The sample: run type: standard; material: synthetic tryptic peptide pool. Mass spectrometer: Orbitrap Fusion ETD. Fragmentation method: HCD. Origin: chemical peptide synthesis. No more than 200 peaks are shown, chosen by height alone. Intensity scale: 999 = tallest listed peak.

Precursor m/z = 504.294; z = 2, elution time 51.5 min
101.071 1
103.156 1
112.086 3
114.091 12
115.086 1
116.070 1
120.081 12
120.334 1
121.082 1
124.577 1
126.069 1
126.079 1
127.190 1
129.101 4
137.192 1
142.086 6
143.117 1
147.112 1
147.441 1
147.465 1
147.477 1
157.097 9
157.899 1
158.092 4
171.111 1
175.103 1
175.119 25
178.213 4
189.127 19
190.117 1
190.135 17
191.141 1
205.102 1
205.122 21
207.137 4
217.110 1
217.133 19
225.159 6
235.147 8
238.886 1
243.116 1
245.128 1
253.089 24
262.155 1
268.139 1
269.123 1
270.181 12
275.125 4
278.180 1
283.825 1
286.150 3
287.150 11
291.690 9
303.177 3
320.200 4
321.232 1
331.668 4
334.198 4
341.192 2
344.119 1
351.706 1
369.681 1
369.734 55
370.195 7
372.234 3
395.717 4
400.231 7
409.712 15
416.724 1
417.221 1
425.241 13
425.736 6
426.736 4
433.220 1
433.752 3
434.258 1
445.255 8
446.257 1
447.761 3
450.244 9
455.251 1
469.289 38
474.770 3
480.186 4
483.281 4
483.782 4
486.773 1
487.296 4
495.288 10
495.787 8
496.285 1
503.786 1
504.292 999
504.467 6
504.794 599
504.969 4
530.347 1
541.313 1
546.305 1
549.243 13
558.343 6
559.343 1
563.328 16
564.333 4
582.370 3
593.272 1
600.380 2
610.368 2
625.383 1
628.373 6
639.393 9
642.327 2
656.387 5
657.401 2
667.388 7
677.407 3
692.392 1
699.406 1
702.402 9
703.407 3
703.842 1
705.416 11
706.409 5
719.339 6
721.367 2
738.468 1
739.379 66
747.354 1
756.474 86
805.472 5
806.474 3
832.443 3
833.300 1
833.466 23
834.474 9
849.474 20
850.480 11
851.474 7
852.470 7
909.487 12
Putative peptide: (ac)-VFRLFQR
Confidence in the match: 85%
Could also be: anything else (confidence 15%)
Modifications: acetylation on the N-terminus
Formula: C48H74N14O10
Monoisotopic mass: 1006.5712 Da
Intensity explained: 74%
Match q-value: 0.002
Identified fragments:
mz,ion
504.292,precursor 2+
504.794,precursor 2+ isotope
175.119,y1
833.466,b6
849.474,y6-NH3
563.328,y4
425.241,y6-NH3 2+
120.081,imm. F
114.091,a1
850.480,y6-NH3 isotope
495.288,precursor-H2O 2+
834.474,b6 isotope
450.244,y3
702.402,y5-NH3
445.255,b3
495.787,precursor-H2O 2+ isotope
142.086,b1
558.343,b4
805.472,a6
564.333,y4 isotope
158.092,y1-NH3
286.150,y2-NH3
806.474,a6 isotope
112.086,imm. R-NH3
433.752,y6 2+
303.177,y2
703.407,y5-NH3 isotope
496.285,precursor-H2O 2+ 2nd isotope
433.220,y3-NH3
559.343,b4 isotope
530.347,a4
541.313,b4-NH3
546.305,y4-NH3
351.706,y5-NH3 2+
434.258,y6 2+ isotope
446.257,b3 isotope
121.082,imm. F isotope
101.071,imm. Q